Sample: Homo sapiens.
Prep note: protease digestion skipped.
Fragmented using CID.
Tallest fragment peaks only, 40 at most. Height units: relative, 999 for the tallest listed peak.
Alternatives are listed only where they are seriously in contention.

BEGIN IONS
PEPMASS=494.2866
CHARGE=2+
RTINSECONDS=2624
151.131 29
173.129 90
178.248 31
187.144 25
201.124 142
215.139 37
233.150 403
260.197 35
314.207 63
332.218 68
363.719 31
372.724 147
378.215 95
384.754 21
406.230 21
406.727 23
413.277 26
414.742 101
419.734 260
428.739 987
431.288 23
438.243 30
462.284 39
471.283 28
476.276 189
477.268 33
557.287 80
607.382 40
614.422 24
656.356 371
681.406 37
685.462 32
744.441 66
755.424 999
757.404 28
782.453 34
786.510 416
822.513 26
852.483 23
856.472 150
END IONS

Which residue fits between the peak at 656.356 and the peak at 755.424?
It works out to 99.068, which fits valine (V) (residue mass 99.068).

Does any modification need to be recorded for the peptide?
Yes, oxidation on M1.

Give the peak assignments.
internal-VT-CO at 173.129, internal-VT at 201.124, y2-H2O+ at 215.139, y2+ at 233.150, y3-H2O+ at 314.207, y3+ at 332.218, b7++ at 378.215, y4-H2O+ at 413.277, b8-H2O++ at 419.734, b8++ at 428.739, y4+ at 431.288, b5+ at 557.287, b6+ at 656.356, b7+ at 755.424, y8-H2O+ at 822.513, b8+ at 856.472

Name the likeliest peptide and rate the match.
M[Oxidation]PRGVVVTL, 99%